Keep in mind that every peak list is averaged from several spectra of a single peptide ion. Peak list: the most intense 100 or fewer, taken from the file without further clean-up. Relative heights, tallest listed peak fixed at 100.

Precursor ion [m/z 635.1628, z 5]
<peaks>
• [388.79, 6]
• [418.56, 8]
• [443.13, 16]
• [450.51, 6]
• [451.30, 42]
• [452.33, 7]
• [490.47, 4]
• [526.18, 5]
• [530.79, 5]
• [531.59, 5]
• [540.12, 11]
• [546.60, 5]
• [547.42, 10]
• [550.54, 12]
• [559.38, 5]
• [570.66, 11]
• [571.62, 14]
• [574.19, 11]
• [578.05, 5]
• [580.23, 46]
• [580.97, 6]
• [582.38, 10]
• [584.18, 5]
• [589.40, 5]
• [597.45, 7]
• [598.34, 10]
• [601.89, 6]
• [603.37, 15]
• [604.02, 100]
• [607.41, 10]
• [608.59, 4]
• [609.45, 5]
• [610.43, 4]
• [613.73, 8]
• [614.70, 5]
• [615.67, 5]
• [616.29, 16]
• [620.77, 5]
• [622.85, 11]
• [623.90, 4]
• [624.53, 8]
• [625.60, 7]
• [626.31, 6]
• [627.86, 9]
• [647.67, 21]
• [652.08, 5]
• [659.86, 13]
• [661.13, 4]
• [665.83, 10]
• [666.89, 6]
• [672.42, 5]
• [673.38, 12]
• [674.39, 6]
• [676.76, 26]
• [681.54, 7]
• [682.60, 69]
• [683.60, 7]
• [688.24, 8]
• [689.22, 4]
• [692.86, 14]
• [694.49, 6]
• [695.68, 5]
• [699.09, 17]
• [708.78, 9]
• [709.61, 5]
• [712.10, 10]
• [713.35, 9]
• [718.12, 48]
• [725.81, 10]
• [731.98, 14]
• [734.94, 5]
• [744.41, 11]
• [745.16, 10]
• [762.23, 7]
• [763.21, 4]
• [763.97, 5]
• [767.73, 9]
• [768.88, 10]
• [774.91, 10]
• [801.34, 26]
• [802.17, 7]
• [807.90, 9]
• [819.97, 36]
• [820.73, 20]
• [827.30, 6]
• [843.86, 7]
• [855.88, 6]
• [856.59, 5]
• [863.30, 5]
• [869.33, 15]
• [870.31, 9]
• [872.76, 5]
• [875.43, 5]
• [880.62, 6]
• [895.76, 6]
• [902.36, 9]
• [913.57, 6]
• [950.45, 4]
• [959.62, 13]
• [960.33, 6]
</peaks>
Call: (itraq8)-K(itraq8)FPC(cam)IPATDVAGEVVEVGSGVK(itraq8)
Match probability: 0.99
Alternative assignments: none close
Mods: an iTRAQ 8-plex tag on the N-terminus, an iTRAQ 8-plex tag on K1, carbamidomethylation on C4 and an iTRAQ 8-plex tag on K22
Explained intensity: 26%
Cleavages seen: 10 of 21
Protein match: Chloroplast envelope quinone oxidoreductase homolog (CEQORH, Q9SV68)
Taxon: Arabidopsis thaliana
Peak labels: 451.30 is y1, 550.54 is y2, 607.41 is y3, 694.49 is y4, 682.60 is y11++, 718.12 is y12++, 767.73 is y13++, 959.62 is y17++, 571.62 is b4++, 627.86 is b5++, 712.10 is b7++, 819.97 is b9++, 856.59 is a2, 452.33 is y1 isotope, 608.59 is y3 isotope

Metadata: The material is from Arabidopsis thaliana. The technique used to fragment the peptides was CID. The fragment scans are low resolution (about ±0.5 m/z).